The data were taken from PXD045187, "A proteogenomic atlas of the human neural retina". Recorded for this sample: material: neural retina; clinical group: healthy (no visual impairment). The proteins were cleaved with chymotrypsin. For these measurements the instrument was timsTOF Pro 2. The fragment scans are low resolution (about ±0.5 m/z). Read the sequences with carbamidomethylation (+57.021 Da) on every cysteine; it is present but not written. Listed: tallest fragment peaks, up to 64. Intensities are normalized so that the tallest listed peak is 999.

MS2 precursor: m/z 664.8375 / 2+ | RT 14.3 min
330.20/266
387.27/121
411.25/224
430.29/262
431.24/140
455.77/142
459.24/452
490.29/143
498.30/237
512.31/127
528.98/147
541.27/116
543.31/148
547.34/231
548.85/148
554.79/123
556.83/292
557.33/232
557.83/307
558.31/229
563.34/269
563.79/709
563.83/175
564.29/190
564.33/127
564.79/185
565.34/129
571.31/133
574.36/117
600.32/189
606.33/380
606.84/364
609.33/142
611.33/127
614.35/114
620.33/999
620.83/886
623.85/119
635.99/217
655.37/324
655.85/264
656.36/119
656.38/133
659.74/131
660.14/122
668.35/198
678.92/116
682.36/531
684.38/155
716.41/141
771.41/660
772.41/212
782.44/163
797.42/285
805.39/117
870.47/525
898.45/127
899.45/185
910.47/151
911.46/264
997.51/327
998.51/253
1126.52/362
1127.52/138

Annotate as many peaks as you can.
547.34 (y5), 684.38 (y6 +H), 771.41 (y7 +S), 870.47 (y8 +V), 556.83 (y10²⁺ +LE), 614.35 (y11²⁺ +D), 330.20 (b3 +TDL), 459.24 (b4 +E), 558.31 (b5 +V), 782.44 (b7 +SH), 910.47 (b8 +K), 997.51 (b9 +S), 1126.52 (b10 +E), 563.79 (b10²⁺), 620.33 (b11²⁺ +I), 655.37 (parent-H2O²⁺), 772.41 (y7+i), 998.51 (b9+i), 1127.52 (b10+i)

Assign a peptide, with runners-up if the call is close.
1. TDLEVSHKSEIA 99%

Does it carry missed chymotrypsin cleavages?
Cleavage did not occur after L3; the total is 1.

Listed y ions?
y5, y6, y7, y8, y10 and y11.